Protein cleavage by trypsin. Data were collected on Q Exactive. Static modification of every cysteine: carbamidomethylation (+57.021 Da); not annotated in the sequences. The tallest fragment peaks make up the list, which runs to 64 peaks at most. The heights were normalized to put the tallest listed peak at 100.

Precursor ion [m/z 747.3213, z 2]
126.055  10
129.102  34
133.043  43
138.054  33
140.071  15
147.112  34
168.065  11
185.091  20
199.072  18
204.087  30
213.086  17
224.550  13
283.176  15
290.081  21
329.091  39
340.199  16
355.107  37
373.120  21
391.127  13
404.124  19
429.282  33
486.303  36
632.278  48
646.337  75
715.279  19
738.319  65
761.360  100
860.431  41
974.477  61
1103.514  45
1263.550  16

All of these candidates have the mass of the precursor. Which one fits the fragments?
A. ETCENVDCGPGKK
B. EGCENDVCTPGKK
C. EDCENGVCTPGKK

A, which is ETCENVDCGPGKK.

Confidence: 99%
Assigned peaks: 129.102 y1-H2O, 133.043 imm. C(cam), 147.112 y1, 213.086 b2-H2O, 283.176 internal PGK, 290.081 internal CE, 340.199 internal GPGK, 373.120 b3-H2O, 391.127 b3, 404.124 internal CEN, 429.282 y4, 486.303 y5, 632.278 y11²⁺, 646.337 y6, 715.279 b6-H2O, 738.319 parent-H2O²⁺, 761.360 y7, 860.431 y8, 974.477 y9, 1103.514 y10, 1263.550 y11